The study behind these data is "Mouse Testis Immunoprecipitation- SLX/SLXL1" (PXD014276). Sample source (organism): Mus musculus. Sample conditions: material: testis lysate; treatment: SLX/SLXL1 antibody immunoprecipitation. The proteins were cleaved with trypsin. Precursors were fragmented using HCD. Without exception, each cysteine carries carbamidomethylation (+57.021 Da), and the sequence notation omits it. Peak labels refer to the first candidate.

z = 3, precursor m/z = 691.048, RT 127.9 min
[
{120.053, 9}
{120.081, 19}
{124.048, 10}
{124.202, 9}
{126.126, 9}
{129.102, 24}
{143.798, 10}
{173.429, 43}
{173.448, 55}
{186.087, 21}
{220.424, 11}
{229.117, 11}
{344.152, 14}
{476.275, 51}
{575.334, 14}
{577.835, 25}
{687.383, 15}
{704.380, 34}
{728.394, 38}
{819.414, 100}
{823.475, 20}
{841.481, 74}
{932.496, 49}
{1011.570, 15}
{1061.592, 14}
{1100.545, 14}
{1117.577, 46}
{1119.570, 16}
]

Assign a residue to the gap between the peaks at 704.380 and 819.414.
The separation is 115.034, consistent with aspartate (D) at residue mass 115.027.

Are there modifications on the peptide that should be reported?
No modifications to list.

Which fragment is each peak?
476.275 is y4, 575.334 is y5 +V, 704.380 is y6 +E, 819.414 is y7 +D, 932.496 is y8 +L, 1117.577 is y10 +GQ, 728.394 is b7, 841.481 is b8 +L, 1011.570 is b10 +IG, 129.102 is y1-H2O, 1100.545 is y10-NH3, 823.475 is b8-H2O, 186.087 is internal QG, 229.117 is internal LD

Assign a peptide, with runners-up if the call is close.
1. AKTELQGLIGQLDEVSLEK	99%

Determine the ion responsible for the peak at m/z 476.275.
You are looking at y4 at m/z 476.275, which corresponds to the last 4 residues (SLEK), charge 1+.

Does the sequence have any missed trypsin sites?
Yes; the enzyme missed 1, after K2.